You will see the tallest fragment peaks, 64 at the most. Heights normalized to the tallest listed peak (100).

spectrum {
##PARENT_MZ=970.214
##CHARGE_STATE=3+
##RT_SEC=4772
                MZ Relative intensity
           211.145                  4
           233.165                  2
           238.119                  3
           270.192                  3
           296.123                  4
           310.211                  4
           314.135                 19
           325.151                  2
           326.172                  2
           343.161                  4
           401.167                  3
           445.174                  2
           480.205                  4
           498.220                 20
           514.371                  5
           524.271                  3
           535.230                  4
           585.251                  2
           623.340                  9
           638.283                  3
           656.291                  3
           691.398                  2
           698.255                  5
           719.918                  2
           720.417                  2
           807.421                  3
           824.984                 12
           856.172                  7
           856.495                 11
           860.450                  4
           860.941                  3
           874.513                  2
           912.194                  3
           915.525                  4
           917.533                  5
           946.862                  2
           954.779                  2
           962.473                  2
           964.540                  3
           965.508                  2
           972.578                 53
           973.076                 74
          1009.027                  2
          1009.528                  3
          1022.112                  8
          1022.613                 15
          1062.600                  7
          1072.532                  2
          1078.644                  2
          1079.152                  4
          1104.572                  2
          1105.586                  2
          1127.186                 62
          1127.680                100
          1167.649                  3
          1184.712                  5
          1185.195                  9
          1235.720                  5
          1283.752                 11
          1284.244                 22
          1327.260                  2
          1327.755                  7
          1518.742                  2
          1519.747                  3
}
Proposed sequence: ASPSPTDPIVPVVPIGPPPTGFRDILLR
Estimated probability: 0.90
Other candidates: none
Mods: none | Molecular formula: C135H218N34O37 | Theoretical neutral mass: 2907.6222 Da | Matched intensity: 83% | Cleavages seen: 13 of 27 | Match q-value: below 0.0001 | From protein: Pyruvate carboxylase, mitochondrial (PC, Q29RK2) | Location: 520-547 | Taxon: Bos taurus | Residues whose order the peaks leave open: A1-S2, P5-T6, P11-V12, P14-I15, P17-D24, I25-R28
Assigned peaks:
- 1127.68: y21++ isotope
- 973.08: y18++ isotope
- 1127.19: y21++
- 972.58: y18++
- 1284.24: y24++ isotope
- 498.22: internal PSPTD
- 314.14: internal PTD
- 1022.61: y19++ isotope
- 824.98: y15++
- 1283.75: y24++
- 623.34: internal PTDPIV
- 1022.11: y19++
- 1327.76: y25++ isotope
- 917.53: y26+++
- 514.37: y4+
- 1184.71: y22++
- 296.12: internal PTD-H2O
- 343.16: b4+
- 1079.15: y20++ isotope
- 310.21: internal PIV
- 915.53: y7-NH3+
- 656.29: b7+
- 270.19: y2-H2O+
- 524.27: internal PTDPI
- 401.17: internal SPTD
- 238.12: b3-H2O+
- 964.54: precursor-NH3+++
- 638.28: b7-H2O+
- 1327.26: y25++
- 965.51: b10+
- 874.51: y16++
- 1078.64: y20++
- 325.15: b4-H2O+
- 691.40: y12++
- 720.42: y13++ isotope
- 326.17: internal DPI
- 719.92: y13++

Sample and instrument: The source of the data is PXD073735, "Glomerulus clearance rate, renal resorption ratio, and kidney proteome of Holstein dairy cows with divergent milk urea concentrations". Organism of origin: Bos taurus. Sample conditions: strain: German Holstein; material: kidney cortex and medulla; medium: total mixed ration, 15% crude protein. The digesting enzyme was trypsin. Note that the instrument was Q Exactive HF.